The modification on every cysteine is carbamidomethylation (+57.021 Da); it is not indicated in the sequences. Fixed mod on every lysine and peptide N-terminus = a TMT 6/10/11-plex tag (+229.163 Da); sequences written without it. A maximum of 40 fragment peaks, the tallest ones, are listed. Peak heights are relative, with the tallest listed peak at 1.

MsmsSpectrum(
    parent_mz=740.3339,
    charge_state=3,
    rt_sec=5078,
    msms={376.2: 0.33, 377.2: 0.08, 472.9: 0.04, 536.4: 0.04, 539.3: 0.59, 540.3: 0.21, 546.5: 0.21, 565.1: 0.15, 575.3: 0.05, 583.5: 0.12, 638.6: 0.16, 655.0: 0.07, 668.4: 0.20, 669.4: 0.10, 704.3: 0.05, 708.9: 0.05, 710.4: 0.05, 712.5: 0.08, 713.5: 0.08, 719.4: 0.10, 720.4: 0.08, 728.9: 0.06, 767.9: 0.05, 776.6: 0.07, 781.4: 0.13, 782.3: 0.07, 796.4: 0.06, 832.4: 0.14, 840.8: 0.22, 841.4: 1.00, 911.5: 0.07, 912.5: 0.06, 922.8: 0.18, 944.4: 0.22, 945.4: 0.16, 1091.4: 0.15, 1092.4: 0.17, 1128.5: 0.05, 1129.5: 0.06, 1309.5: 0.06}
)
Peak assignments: 376.2 [y1] | 377.2 [b1] | 536.4 [y6^2] | 539.3 [y2] | 540.3 [y2+i] | 546.5 [b7^2] | 565.1 [y7^2] | 638.6 [y8^2] | 655.0 [b9^2] | 668.4 [y3] | 669.4 [y3+i] | 710.4 [b4] | 712.5 [b10^2] | 781.4 [b5] | 782.3 [b5+i] | 796.4 [y4] | 840.8 [b12^2] | 911.5 [y5] | 922.8 [b13^2] | 944.4 [b6] | 945.4 [b6+i] | 1091.4 [b7] | 1128.5 [y7]
Suggested sequence: FMSDAYM[Oxidation]GCDQEYK
Chance of being right: 0.99
Modifications: oxidation on M7
Elemental formula: C90[13C]8H145N19[15N]2O31S3
Monoisotopic mass: 2217.9787 Da
Bond coverage: 11 of 13
Protein: U5 small nuclear ribonucleoprotein 200 kDa helicase (SNRNP200, O75643)
Location: 2108-2121
Precursor neutral mass: 2217.980 Da
Termini: one end was not made by the enzyme
Order taken from the database: M2-D4

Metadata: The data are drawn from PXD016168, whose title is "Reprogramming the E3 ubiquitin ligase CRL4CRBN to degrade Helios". Taxonomy: Homo sapiens. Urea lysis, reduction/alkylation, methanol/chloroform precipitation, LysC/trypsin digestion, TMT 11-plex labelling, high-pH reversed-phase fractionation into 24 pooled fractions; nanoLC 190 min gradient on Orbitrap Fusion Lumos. The sample: run type: fraction series; strain: Jurkat; material: cells; health: T-cell acute lymphoblastic leukemia cell line; time: 4 hours; tmt channels: vehicle (DMSO) x3, ALV1 1 µM, ALV2 1 µM; fraction: 4. Protein cleavage by trypsin. The peptide ions were fragmented by CID; the mass spectrometer was Orbitrap Fusion Lumos. Fragment masses are of low resolution, good to about 0.5 m/z.